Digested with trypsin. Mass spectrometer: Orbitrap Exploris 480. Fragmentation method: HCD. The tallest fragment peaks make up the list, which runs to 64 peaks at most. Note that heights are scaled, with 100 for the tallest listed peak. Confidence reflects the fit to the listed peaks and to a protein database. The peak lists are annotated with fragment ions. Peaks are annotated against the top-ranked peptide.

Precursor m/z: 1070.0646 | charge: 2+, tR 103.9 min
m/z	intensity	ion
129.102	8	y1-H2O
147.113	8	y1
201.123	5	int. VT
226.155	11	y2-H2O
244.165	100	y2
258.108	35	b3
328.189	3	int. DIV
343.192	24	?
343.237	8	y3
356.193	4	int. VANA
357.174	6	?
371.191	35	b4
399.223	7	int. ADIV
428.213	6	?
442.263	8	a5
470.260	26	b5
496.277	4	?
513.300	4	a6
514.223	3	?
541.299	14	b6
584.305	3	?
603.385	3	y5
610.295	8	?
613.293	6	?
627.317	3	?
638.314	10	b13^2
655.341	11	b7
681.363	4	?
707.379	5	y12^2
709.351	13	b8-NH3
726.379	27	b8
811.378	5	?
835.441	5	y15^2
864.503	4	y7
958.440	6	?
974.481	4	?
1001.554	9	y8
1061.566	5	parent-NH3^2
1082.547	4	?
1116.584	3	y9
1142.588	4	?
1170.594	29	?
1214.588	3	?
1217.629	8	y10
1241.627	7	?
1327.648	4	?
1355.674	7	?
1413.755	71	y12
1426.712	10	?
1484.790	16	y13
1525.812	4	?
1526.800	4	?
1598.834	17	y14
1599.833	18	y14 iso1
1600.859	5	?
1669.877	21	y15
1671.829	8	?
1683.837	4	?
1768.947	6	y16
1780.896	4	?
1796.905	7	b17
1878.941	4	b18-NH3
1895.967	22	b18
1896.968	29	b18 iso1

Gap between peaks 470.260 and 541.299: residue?
Between the peaks lies a gap of 71.039, matching alanine (A), for which the residue mass is 71.037.

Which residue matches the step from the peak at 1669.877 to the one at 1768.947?
A difference of 99.070 is observed; it matches valine (V), residue mass 99.068.

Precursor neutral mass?
Neutral mass: 2138.115 Da; formula: (m/z − 1.00728) × 2.

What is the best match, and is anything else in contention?
AADIVANAPVTDHNFFLVPK (0.99)

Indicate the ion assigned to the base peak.
The identity of the m/z 244.165 peak is y2: the last 2 residues (PK), charge 1+.